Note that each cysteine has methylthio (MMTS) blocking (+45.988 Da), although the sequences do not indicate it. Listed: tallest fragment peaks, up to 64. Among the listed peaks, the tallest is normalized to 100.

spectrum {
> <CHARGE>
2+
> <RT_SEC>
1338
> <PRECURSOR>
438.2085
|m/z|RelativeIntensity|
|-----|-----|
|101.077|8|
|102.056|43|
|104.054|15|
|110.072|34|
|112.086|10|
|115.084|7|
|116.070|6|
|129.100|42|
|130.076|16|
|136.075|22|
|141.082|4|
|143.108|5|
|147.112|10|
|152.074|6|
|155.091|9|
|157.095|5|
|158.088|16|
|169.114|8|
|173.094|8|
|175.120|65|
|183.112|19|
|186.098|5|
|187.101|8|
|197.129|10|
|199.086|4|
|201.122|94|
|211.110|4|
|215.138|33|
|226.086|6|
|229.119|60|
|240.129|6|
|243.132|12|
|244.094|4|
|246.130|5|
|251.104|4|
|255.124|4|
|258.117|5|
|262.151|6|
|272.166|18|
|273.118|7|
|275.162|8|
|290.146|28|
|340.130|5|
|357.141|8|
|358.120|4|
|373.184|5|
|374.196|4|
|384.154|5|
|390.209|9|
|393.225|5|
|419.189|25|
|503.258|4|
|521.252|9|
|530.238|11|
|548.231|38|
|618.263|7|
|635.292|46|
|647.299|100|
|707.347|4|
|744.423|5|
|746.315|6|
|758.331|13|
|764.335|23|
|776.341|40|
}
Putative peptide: VEVEEDR 0.99
Elemental formula: C35H58N10O16
Calculated monoisotopic mass: 874.4032 Da
Precursor error: -0.9 ppm
Matched intensity: 50%
Cleavages seen: 6 of 6
Precursor neutral mass: 874.402 Da
Fragment ions: {"imm. E": 102.056, "imm. R-NH3": 112.086, "y1": 175.120, "a2": 201.122, "b2-H2O": 211.110, "b2": 229.119, "y2-NH3": 273.118, "y2": 290.146, "y3": 419.189, "y4": 548.231, "y5": 647.299, "y6-H2O": 758.331, "y6": 776.341}

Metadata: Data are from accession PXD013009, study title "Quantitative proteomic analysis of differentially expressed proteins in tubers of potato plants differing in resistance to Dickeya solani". The sample originates from Solanum tuberosum. Digested with trypsin. The instrument in this experiment was Q Exactive.